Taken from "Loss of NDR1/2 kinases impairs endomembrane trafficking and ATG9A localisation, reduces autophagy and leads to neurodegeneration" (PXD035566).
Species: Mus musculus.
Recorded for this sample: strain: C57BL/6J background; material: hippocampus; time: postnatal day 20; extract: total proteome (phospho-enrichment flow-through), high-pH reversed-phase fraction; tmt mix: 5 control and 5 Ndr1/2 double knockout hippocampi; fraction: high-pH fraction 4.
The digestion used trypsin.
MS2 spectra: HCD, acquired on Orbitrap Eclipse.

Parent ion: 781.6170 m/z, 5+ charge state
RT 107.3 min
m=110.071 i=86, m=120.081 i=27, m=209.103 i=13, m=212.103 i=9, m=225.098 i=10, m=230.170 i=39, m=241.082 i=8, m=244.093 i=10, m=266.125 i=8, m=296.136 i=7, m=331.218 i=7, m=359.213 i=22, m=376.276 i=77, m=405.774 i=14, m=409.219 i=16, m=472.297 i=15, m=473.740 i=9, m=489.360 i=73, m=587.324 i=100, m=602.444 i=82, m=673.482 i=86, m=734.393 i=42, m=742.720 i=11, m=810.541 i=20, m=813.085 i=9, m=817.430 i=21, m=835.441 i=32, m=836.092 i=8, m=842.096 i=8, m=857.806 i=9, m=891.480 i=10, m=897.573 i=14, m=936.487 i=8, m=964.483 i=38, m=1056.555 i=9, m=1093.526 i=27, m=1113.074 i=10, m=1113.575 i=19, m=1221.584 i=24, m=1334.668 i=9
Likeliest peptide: (tmt)-ELDFTEEQIHQIRIENPNSLQDQSHALLK(tmt)
Assignment confidence: secure
PTMs: a TMT 6/10/11-plex tag on the N-terminus and a TMT 6/10/11-plex tag on K29
Formula: C165[13C]8H277N45[15N]2O55
Monoisotopic mass: 3903.0532 Da
Cleavages seen: 16 of 28
Precursor neutral mass: 3903.049 Da
Stretches of unproven order: H10-N16, P17-Q23
Assigned peaks:
m=110.071 i=86 (Imm-H), m=120.081 i=27 (Imm-F), m=209.103 i=13 (internal HA), m=212.103 i=9 (internal NP), m=225.098 i=10 (internal SH), m=230.170 i=39 (whole tag), m=241.082 i=8 (?), m=244.093 i=10 (internal EN), m=266.125 i=8 (internal HQ), m=296.136 i=7 (internal SHA), m=331.218 i=7 (a1+), m=359.213 i=22 (b1+), m=376.276 i=77 (y1+), m=405.774 i=14 (y5++), m=409.219 i=16 (internal SHAL), m=472.297 i=15 (b2+), m=473.740 i=9 (?), m=489.360 i=73 (y2+), m=587.324 i=100 (b3+), m=602.444 i=82 (y3+), m=673.482 i=86 (y4+), m=734.393 i=42 (b4+), m=742.720 i=11 (?), m=810.541 i=20 (y5+), m=813.085 i=9 (?), m=817.430 i=21 (b5-H2O+), m=835.441 i=32 (b5+), m=836.092 i=8 (?), m=842.096 i=8 (?), m=857.806 i=9 (?), m=891.480 i=10 (?), m=897.573 i=14 (y6+), m=936.487 i=8 (a6+), m=964.483 i=38 (b6+), m=1056.555 i=9 (?), m=1093.526 i=27 (b7+), m=1113.074 i=10 (b16++), m=1113.575 i=19 (b16++ iso1), m=1221.584 i=24 (b8+), m=1334.668 i=9 (b9+)